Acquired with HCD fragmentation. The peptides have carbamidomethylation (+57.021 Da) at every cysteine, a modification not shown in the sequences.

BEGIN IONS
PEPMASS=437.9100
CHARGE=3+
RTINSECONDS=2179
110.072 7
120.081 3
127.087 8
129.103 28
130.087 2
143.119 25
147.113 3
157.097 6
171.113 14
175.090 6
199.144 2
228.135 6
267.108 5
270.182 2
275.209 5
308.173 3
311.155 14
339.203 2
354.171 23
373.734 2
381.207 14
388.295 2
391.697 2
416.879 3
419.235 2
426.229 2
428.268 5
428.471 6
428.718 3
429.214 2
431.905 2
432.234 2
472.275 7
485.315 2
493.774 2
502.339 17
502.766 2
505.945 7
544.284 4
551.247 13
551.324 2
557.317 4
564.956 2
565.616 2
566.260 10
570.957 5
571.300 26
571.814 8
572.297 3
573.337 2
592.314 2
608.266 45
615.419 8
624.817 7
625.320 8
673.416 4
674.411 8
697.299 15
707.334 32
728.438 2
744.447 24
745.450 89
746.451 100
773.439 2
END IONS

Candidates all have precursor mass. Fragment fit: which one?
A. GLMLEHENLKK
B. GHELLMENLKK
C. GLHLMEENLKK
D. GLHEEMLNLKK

Option: D; peptide: GLHEEMLNLKK. Compare the matched b and y ions: 7 for A, 4 for B, 8 for C and 12 for D.

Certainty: 0.99
Ions assigned:
* 110.072 = imm. H
* 129.103 = y1-H2O
* 130.087 = y1-NH3
* 143.119 = a2
* 147.113 = y1
* 171.113 = b2
* 275.209 = y2
* 308.173 = b3
* 373.734 = y6(2+)
* 381.207 = y9(3+)
* 388.295 = y3
* 431.905 = p-H2O(3+)
* 432.234 = p-NH3(3+)
* 485.315 = y4-NH3
* 493.774 = y8-H2O(2+)
* 502.339 = y4
* 566.260 = b5
* 571.300 = y9(2+)
* 615.419 = y5
* 697.299 = b6
* 746.451 = y6